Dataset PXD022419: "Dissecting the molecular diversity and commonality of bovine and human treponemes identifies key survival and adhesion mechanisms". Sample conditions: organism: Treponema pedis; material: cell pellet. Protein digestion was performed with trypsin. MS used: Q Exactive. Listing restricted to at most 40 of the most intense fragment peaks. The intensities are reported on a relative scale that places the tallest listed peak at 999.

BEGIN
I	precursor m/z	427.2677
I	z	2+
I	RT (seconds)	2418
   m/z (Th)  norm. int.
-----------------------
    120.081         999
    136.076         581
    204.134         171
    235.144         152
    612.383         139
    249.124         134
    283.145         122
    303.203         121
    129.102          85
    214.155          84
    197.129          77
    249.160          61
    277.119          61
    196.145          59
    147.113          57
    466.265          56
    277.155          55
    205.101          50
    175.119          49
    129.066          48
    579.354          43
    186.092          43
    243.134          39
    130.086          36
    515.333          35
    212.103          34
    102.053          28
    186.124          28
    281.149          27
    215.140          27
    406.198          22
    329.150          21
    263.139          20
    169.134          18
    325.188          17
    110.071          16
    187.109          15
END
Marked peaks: y_1 at 175.119; a_2 at 214.155; y_4 at 515.333; y_5 at 612.383
First choice: QIPNLLR
Confidence in the match: 90%
Modified residues: none
Error: +3.2 ppm
From protein: Uncharacterized protein (TPE_2547, S6A962)
Neutral mass: 852.521 Da